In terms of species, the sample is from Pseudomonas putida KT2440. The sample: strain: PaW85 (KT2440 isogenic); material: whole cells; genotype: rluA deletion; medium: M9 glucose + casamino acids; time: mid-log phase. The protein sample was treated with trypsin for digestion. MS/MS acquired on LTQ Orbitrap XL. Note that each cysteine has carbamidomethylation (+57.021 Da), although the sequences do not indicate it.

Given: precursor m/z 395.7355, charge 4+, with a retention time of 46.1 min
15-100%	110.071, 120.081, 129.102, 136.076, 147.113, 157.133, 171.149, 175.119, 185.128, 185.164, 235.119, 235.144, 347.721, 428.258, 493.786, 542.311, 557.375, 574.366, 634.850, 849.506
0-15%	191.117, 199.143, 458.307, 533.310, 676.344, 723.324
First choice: VVLANPHGLHARPAK (prob. 90%)
Modifications: none
Molecular formula: C71H118N24O17
Precursor mass error: +1.4 ppm
Matched intensity: 65%
Bond coverage: 6 of 14
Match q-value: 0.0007
Protein's organism: Pseudomonas putida
Measured neutral mass: 1578.913 Da
Residues the ladder does not order: A4-N5, G8-A14
Peak labels: {"a2": 171.149, "y10^2+": 542.311, "y12^2+": 634.850, "y9^2+": 493.786, "int(PH)": 235.119, "y1-H2O": 129.102, "y8": 849.506, "immonium H": 110.071, "int(LA-CO)": 157.133, "y1": 147.113, "int(LA)": 185.128, "b2": 199.143}